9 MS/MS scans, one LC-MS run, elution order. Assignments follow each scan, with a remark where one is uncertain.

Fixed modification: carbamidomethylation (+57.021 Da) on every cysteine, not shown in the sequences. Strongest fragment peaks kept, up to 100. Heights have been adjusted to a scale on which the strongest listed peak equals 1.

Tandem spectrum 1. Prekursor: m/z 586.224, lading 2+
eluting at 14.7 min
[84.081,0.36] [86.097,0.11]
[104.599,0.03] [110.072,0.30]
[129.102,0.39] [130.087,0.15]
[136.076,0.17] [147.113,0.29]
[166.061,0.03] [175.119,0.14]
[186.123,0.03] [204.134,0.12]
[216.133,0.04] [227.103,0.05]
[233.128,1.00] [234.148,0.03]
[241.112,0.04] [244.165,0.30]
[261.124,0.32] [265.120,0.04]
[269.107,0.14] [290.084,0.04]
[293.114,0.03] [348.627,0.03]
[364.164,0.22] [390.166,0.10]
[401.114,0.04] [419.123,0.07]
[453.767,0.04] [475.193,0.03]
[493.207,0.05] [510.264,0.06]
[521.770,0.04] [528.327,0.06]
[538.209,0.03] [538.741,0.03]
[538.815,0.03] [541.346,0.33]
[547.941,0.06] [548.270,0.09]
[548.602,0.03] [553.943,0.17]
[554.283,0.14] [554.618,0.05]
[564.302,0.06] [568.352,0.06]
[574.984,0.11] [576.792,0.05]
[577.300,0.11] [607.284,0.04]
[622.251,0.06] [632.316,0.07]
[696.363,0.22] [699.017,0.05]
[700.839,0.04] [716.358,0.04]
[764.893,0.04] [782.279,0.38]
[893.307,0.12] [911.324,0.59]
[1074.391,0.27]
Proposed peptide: PYECEECGK
Confidence in the match: 70%
Close rivals: PYQ(deam)CEECGK (20%)
Assigned peaks for the first candidate: imm(K-NH3) 84.081; y1-H2O 129.102; y1-NH3 130.087; imm(Y) 136.076; y1 147.113; y2-H2O 186.123; y2 204.134; a2 233.128; b2 261.124; YE-CO internal 265.120; YE internal 293.114; y3 364.164; b3 390.166; ECE-H2O internal 401.114; ECE internal 419.123; y4-H2O 475.193; y4 493.207; y5 622.251; y6 782.279; y7-H2O 893.307; y7 911.324; y8 1074.391

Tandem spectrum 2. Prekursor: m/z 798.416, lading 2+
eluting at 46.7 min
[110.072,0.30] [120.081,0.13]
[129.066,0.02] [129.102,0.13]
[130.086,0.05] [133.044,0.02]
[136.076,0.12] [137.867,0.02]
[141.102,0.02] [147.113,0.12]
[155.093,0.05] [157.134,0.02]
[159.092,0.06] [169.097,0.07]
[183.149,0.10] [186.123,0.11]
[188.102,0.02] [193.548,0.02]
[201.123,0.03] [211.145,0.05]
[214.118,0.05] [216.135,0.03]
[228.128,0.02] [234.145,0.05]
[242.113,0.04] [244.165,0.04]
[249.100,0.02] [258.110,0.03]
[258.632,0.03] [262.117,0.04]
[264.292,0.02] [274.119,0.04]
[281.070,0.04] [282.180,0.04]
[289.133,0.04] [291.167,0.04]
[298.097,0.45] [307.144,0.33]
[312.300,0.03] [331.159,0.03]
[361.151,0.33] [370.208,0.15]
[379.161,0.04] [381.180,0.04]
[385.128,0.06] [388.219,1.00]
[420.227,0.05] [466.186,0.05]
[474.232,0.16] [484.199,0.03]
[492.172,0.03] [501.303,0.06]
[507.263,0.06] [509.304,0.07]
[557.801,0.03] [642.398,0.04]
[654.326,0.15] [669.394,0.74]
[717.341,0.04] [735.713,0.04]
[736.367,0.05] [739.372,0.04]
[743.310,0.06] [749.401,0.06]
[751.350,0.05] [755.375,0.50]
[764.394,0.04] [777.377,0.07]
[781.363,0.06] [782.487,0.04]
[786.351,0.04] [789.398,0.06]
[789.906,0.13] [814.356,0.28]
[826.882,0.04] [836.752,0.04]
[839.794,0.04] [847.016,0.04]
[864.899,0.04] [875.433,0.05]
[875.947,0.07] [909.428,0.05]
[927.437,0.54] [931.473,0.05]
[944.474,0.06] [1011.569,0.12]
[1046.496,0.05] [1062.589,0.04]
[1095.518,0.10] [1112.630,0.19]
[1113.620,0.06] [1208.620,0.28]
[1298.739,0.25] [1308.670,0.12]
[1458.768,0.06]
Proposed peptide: HCSVTSAAIPALPGSK
Confidence in the match: 99%
Close rivals: none close
Assigned peaks: imm(H) 110.072; y1-H2O 129.102; y1-NH3 130.086; imm(C(cam)) 133.044; PA-CO internal 141.102; y1 147.113; PA internal 169.097; IP-CO internal 183.149; VT internal 201.123; IP internal 211.145; y2-H2O 216.135; y2 234.145; PGS internal 242.113; AIP internal 282.180; y3 291.167; b2 298.097; TSAA internal 331.159; y4-H2O 370.208; b3 385.128; y4 388.219; b4-H2O 466.186; b4 484.199; y5 501.303; y7 669.394; b7 743.310; y8 782.487; prec-H2O++ 789.398; prec-NH3++ 789.906; b8 814.356; b9-H2O 909.428; b9 927.437; y11 1011.569; b11 1095.518; y12 1112.630; b12 1208.620; y14 1298.739; y15 1458.768

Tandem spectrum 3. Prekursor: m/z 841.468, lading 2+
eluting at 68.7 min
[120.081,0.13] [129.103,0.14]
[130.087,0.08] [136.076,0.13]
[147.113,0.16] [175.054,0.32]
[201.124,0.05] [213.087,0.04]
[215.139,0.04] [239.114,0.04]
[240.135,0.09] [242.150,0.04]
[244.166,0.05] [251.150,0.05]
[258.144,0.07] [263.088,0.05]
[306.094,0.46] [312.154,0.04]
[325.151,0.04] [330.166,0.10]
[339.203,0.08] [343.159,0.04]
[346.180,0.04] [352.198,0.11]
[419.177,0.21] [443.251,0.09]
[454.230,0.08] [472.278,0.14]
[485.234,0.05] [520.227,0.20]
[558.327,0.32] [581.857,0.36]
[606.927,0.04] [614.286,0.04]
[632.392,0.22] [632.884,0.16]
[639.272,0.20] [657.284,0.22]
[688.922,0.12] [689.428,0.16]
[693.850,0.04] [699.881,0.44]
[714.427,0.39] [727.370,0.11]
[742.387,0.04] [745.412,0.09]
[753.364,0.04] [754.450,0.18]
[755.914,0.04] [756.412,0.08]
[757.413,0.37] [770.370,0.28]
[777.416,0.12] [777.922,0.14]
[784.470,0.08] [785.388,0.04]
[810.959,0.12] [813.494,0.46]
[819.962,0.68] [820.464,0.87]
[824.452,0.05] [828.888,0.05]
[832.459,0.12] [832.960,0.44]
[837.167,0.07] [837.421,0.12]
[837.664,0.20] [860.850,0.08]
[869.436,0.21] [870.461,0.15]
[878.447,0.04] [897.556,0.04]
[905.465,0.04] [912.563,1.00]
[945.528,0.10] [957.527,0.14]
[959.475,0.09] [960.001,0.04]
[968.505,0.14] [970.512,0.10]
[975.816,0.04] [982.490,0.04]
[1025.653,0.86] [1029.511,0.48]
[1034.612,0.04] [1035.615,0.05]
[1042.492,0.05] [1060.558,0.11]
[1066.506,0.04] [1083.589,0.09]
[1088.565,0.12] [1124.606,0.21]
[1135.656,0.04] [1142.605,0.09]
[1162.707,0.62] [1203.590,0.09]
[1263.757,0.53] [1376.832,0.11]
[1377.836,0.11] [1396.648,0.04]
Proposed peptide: (carb)-MMLTHLVVRPGLGSK
Confidence in the match: 99%
Close rivals: none close
Assigned peaks: y1-H2O 129.103; y1-NH3 130.087; y1 147.113; b1 175.054; LT internal 215.139; TH internal 239.114; LGS-H2O internal 240.135; HL internal 251.150; LGS internal 258.144; b2 306.094; MLT internal 346.180; LTH internal 352.198; b3 419.177; b4 520.227; y6 558.327; y11++ 581.857; b5-H2O 639.272; b5 657.284; y13++ 688.922; y13++ isotope 689.428; y7 714.427; y14++ 754.450; b6 770.370; y8 813.494; prec-H2O++ 832.459; prec-NH3++ 832.960; b7 869.436; y9 912.563; b8 968.505; y10 1025.653; b9 1124.606; y11 1162.707; y12 1263.757; y13 1376.832; y13 isotope 1377.836

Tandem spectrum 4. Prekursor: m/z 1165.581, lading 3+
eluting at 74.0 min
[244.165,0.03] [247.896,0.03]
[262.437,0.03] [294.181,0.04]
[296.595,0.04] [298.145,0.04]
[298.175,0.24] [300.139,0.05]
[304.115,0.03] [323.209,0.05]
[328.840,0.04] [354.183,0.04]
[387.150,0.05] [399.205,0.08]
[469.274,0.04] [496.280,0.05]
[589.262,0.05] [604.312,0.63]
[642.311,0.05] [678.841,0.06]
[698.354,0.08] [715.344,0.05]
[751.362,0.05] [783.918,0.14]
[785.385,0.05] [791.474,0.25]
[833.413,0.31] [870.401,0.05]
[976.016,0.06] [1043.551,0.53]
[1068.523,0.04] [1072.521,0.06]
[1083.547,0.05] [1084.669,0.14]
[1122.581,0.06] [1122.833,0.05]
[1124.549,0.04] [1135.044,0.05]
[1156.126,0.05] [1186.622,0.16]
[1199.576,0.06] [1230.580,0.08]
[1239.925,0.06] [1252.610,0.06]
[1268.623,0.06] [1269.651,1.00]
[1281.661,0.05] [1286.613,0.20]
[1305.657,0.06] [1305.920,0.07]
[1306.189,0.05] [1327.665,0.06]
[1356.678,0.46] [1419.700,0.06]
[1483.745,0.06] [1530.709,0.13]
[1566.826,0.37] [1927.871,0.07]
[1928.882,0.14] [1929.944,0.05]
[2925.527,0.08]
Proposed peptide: AMPVPTTPEFQSPVTTDQPISPEPITQPSCIK with an M+1 precursor
Confidence in the match: 85%
Close rivals: none close
Assigned peaks: PVP internal 294.181; VPT internal 298.175; b3 300.139; b4 399.205; PVPTT internal 496.280; PEFQS internal 589.262; y5 604.312; PVTTDQ internal 642.311; y12++ 678.841; b7 698.354; y6-NH3 715.344; y14++ 783.918; y7 833.413; y9 1043.551; b11 1199.576; y11-NH3 1252.610; y11 1269.651; b12 1286.613; y12 1356.678; y14 1566.826

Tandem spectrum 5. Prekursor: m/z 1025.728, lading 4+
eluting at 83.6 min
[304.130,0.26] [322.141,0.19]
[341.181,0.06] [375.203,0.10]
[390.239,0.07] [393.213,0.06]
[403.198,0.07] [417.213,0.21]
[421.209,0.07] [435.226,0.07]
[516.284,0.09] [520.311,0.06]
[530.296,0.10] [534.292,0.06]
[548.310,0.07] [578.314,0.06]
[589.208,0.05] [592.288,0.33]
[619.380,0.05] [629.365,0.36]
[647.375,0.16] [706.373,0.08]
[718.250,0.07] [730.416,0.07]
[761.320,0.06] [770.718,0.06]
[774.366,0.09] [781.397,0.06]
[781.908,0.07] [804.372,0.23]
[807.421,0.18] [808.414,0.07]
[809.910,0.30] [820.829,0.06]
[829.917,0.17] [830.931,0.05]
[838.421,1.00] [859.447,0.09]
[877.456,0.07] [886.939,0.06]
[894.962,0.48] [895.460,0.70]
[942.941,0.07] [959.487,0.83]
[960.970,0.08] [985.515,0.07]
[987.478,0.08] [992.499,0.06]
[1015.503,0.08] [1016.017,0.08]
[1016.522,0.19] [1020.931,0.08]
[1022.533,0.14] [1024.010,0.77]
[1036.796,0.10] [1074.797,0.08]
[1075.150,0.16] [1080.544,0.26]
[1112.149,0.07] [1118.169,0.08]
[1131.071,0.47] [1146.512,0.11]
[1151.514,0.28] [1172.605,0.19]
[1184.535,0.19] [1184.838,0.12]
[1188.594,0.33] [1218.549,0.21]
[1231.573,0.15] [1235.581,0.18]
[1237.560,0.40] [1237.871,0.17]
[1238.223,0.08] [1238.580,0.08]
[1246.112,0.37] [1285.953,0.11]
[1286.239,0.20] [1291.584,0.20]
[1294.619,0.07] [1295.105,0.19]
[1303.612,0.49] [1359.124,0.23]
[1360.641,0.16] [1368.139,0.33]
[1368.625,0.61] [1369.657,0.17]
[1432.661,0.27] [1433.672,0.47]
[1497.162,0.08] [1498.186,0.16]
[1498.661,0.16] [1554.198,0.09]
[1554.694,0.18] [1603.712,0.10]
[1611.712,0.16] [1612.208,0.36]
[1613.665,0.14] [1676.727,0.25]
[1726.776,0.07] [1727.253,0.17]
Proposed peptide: LIYGTVTEDNEEEDDDTLEELGGLFRVNQPDRECK with an M+1 precursor
Confidence in the match: 75%
Close rivals: LIYGTVTEDN(deam)EEEDDDTLEELGGLFRVNQPDRECK (15%)
Assigned peaks for the first candidate: YGT-H2O internal 304.130; YGT internal 322.141; GGLF internal 375.203; b3 390.239; YGTV internal 421.209; IYGT internal 435.226; a5 520.311; b5-H2O 530.296; b5 548.310; y4 592.288; a6 619.380; b6-H2O 629.365; b6 647.375; b7-H2O 730.416; y12++ 781.397; y6 804.372; y13++ 809.910; y14-NH3++ 829.917; y14++ 838.421; b8-H2O 859.447; b8 877.456; y15++ 894.962; y15++ isotope 895.460; y16++ 959.487; b9 992.499; y17-NH3++ 1015.503; y17++ 1024.010; y27+++ 1074.797; y18++ 1080.544; y19++ 1131.071; y29+++ 1151.514; y30+++ 1184.535; y20++ 1188.594; b11-NH3 1218.549; b11 1235.581; y21-NH3++ 1237.560; y21++ 1246.112; y33+++ 1291.584; y22-H2O++ 1294.619; y22-NH3++ 1295.105; y22++ 1303.612; y23-H2O++ 1359.124; y23++ 1368.139; y24++ 1432.661; y25++ 1497.162; y26++ 1554.198; y26++ isotope 1554.694; y27++ 1611.712; y27++ isotope 1612.208; y29++ 1726.776

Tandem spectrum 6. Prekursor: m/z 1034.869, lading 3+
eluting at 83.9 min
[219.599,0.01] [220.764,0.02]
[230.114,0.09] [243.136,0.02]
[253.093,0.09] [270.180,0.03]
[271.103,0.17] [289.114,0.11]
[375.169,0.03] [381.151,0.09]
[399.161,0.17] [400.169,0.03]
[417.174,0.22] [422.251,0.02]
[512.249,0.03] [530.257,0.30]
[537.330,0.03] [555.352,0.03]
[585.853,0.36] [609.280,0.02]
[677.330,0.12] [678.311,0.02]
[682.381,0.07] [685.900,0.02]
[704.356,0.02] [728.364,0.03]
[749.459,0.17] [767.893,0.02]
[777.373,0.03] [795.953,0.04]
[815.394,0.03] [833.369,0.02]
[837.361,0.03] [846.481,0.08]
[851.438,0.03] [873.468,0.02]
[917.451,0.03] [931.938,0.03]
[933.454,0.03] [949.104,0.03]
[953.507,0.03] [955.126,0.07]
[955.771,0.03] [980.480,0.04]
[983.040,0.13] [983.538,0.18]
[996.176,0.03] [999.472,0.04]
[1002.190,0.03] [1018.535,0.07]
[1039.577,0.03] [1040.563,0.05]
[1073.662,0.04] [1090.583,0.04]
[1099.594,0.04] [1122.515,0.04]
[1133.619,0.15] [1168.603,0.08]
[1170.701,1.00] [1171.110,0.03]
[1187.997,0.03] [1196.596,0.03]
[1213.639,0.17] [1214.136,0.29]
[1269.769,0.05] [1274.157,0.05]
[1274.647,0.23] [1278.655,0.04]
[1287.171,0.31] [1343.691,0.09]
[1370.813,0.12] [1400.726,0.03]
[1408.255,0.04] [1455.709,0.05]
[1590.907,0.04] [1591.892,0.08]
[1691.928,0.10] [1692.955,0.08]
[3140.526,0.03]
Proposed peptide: (carb)-GSTQLFCSTLCLTGYTVPPARPPPPLTK
Confidence in the match: 99%
Close rivals: none close
Assigned peaks: TQ internal 230.114; b3-H2O 271.103; b3 289.114; TLC internal 375.169; b4-H2O 399.161; b4 417.174; PPAR internal 422.251; b5-H2O 512.249; b5 530.257; y10++ 537.330; y5 555.352; y11++ 585.853; b6 677.330; y7 749.459; y15++ 795.953; b7 837.361; y16++ 846.481; y18++ 983.040; y18++ isotope 983.538; y19++ 1039.577; y10 1073.662; y21++ 1133.619; y11 1170.701; y22++ 1213.639; y22++ isotope 1214.136; y12 1269.769; y23-NH3++ 1278.655; y23++ 1287.171; y24++ 1343.691; y13 1370.813; y15 1590.907; y16 1691.928

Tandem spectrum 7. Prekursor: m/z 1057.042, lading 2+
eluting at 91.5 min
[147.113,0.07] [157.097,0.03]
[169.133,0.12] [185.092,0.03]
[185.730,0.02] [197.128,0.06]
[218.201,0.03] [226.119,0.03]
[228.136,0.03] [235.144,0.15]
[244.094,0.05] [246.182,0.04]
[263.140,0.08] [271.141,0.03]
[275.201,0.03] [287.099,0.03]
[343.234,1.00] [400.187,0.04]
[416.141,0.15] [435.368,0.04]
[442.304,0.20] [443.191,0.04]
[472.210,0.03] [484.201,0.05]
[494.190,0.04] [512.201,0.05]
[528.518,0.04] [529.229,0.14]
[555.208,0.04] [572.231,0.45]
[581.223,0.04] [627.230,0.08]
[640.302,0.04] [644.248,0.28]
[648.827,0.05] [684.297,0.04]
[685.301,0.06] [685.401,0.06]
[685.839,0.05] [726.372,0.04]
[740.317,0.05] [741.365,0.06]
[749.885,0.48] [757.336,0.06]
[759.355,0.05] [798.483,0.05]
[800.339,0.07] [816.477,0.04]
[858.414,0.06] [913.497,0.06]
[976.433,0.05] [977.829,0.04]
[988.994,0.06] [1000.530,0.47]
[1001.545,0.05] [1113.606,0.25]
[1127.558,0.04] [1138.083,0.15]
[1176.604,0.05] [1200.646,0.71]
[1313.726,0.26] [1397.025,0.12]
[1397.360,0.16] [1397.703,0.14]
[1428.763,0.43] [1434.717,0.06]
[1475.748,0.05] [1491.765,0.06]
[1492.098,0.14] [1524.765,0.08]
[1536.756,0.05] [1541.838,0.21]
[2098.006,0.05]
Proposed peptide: (carb)-LDGNELDLSLSDLNEVPVK
Confidence in the match: 99%
Close rivals: none close
Assigned peaks: y1 147.113; b1 157.097; VP-CO internal 169.133; VP internal 197.128; LN internal 228.136; NE internal 244.094; y2 246.182; DGN internal 287.099; y3 343.234; DGNE internal 416.141; y4 442.304; b4 443.191; b5-NH3 555.208; b5 572.231; y7 798.483; b7 800.339; y8 913.497; y9 1000.530; y10 1113.606; y11 1200.646; y12 1313.726; y13 1428.763; y14 1541.838

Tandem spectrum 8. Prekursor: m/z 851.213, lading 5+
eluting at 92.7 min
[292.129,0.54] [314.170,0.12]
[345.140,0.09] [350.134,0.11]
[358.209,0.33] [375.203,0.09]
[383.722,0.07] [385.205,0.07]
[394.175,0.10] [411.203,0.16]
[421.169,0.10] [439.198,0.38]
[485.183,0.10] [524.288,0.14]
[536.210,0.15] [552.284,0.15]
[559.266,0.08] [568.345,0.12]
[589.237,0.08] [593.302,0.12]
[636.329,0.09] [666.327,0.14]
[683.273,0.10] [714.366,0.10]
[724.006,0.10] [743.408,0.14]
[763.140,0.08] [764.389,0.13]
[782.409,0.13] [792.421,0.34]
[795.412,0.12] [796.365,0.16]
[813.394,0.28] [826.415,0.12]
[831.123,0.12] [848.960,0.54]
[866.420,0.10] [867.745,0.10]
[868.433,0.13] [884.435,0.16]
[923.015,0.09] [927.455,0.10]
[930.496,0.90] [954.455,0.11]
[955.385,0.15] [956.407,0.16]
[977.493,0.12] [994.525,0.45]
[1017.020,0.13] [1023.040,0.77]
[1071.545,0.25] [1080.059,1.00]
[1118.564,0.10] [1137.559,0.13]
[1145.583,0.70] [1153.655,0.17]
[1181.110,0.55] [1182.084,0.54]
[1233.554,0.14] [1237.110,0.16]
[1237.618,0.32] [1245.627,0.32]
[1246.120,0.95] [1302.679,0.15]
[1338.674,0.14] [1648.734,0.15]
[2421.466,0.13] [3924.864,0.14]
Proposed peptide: GYAFINFASFDASDAAIEAMNGQYLCNRPITVSYAFKK with an M+1 precursor
Confidence in the match: 90%
Close rivals: none close
Assigned peaks: b3 292.129; AIE internal 314.170; ASDA internal 345.140; SFD internal 350.134; FIN internal 375.203; a4 411.203; ASFD internal 421.169; b4 439.198; a5 524.288; b5 552.284; b6 666.327; y6 743.408; y13++ 792.421; b7-NH3 796.365; b7 813.394; y14++ 848.960; b8-H2O 866.420; y22+++ 868.433; b8 884.435; y15++ 930.496; y16++ 994.525; y17++ 1023.040; y18-NH3++ 1071.545; y18++ 1080.059; y19++ 1145.583; y10 1153.655; y20++ 1181.110; b11 1233.554; y21-NH3++ 1237.110; y21-NH3++ isotope 1237.618; y21++ 1245.627; y21++ isotope 1246.120; b16 1648.734

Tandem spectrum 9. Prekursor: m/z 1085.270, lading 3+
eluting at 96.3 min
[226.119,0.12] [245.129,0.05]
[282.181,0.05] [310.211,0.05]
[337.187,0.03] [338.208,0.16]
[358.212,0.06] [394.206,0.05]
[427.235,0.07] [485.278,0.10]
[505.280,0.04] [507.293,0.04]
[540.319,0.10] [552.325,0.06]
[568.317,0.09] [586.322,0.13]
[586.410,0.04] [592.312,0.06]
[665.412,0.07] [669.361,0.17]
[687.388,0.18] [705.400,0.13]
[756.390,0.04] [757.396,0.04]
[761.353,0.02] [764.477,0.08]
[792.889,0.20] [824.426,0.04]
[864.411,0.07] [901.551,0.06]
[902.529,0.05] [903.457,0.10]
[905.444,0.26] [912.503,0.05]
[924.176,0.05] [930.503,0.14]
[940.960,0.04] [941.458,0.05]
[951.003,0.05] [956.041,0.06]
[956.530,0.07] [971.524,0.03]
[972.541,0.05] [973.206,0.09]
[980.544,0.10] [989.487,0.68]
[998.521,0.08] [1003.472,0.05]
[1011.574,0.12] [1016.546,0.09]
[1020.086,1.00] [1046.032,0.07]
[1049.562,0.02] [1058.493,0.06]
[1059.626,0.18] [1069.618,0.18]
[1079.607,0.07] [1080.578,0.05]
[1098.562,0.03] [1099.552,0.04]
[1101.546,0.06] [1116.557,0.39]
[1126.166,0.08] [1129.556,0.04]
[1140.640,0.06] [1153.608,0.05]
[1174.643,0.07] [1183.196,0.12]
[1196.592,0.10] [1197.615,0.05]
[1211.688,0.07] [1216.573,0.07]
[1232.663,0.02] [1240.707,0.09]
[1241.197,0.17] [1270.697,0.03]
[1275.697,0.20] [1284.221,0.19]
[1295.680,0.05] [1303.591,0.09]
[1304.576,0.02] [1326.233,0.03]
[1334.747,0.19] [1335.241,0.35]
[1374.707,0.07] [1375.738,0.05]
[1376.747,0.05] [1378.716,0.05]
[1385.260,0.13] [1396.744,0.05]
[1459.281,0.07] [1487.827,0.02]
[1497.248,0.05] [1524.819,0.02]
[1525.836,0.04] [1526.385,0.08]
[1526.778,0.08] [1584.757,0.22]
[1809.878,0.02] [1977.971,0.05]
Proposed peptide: (pyro)-QLIFTTSDNLVPGRIQIVTDSASVERLLGK
Confidence in the match: 99%
Close rivals: none close
Assigned peaks: a3 310.211; b3 338.208; b4 485.278; PGRIQ internal 552.325; b5-H2O 568.317; b5 586.322; y5 586.410; PGRIQI internal 665.412; b6-H2O 669.361; b7-H2O 756.390; y8 901.551; b9 1003.472; y19-NH3++ 1011.574; y19++ 1020.086; y10 1059.626; y20++ 1069.618; prec-NH3+++ 1079.607; b10-H2O 1098.562; b10-NH3 1099.552; b10 1116.557; y21++ 1126.166; y11 1174.643; y22++ 1183.196; b11-H2O 1197.615; y23++ 1240.707; y12 1275.697; y24++ 1284.221; y25-NH3++ 1326.233; y25++ 1334.747; y25++ isotope 1335.241; y26-NH3++ 1376.747; y26++ 1385.260; y14 1487.827; b28++ 1525.836

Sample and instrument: The sample originates from Homo sapiens. Sample details: strain: U2OS; treatment: hydroxyurea; time: 24 h; extract: His10-SUMO-2 conjugate purification (denaturing). Digestion protease: trypsin. Fragmentation = HCD.